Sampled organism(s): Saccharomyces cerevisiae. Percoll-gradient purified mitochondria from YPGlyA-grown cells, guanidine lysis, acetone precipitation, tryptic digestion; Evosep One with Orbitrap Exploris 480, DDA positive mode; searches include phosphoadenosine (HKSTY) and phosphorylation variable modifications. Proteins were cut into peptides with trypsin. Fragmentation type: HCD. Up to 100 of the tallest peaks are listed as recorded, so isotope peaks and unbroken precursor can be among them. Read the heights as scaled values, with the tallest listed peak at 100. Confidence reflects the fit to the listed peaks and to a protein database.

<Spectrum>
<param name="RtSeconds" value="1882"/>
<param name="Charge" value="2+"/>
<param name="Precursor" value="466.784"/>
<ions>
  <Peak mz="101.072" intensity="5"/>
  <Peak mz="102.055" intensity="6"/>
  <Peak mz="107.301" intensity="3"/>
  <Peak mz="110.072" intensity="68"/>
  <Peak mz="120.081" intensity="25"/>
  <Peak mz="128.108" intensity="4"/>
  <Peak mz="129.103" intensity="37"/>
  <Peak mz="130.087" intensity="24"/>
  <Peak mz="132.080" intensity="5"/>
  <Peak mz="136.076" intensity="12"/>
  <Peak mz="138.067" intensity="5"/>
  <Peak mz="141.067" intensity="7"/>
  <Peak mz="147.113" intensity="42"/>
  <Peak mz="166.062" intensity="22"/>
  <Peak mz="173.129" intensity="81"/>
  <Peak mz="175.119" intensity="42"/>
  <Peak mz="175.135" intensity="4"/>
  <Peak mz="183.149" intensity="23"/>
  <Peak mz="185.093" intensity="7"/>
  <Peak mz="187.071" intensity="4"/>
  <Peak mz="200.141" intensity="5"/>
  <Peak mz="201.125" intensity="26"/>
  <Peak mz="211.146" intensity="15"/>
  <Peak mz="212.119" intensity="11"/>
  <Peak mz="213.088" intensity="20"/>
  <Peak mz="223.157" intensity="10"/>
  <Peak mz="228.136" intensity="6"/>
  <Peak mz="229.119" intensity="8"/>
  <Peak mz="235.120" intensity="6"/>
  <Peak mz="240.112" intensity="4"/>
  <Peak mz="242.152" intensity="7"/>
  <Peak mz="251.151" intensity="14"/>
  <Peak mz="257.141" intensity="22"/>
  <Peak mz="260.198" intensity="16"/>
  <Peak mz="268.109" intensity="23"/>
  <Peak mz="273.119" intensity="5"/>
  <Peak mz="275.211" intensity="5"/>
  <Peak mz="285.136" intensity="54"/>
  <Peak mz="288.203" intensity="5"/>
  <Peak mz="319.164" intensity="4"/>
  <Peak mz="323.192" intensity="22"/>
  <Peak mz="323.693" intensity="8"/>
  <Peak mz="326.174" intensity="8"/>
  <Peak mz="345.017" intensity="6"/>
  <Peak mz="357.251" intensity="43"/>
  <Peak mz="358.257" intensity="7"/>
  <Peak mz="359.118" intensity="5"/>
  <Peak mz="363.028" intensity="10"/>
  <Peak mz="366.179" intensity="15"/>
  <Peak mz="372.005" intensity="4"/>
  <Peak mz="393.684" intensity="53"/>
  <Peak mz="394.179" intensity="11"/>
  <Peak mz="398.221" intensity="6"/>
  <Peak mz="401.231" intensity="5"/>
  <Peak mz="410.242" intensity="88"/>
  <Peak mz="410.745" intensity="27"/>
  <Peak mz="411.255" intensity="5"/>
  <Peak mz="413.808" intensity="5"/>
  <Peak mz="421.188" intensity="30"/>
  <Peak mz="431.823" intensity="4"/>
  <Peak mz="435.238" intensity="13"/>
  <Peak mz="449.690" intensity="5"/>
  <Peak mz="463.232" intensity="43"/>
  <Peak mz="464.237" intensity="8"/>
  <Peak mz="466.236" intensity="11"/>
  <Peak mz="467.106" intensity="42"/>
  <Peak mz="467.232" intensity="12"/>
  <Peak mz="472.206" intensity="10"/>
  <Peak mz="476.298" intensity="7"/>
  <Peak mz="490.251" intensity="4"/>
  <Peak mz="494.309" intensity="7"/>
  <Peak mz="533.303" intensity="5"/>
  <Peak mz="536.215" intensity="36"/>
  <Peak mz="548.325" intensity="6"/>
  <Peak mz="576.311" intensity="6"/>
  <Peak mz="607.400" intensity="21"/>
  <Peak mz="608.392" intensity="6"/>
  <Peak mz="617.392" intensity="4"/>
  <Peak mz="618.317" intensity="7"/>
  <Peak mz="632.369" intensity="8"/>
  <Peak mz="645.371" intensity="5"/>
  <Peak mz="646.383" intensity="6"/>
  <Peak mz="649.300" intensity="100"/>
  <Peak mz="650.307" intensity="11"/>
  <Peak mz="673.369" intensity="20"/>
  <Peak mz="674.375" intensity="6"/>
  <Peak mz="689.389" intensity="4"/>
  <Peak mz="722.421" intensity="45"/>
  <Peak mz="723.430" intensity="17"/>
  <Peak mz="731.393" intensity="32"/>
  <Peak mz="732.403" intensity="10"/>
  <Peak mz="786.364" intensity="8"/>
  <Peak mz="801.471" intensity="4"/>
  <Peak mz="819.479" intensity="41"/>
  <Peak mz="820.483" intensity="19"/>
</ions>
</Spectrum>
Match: LPDIHPIK, 0.99
Modifications: none
Share of listed intensity explained: 41%
Bonds covered: 7 of 7
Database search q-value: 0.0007
Protein match: Large ribosomal subunit protein uL5m (MRPL7, P36519)
Residues: 123-130
Termini: one end was not made by the enzyme
Fragment assignments:
mz,ion
147.11,y1
260.20,y2
357.25,y3
494.31,y4
607.40,y5
722.42,y6
819.48,y7
410.24,y7^2+
211.15,b2
326.17,b3
576.31,b5
673.37,b6
129.10,y1-H2O
130.09,y1-NH3
476.30,y4-H2O
801.47,y7-H2O
401.23,y7-H2O^2+
183.15,a2
548.33,a5
645.37,a6
366.18,internal DIH
463.23,internal PDIH
110.07,Imm-H
358.26,y3 isotope
410.75,y7^2+ isotope
464.24,internal PDIH isotope
674.38,b6 isotope
723.43,y6 isotope
820.48,y7 isotope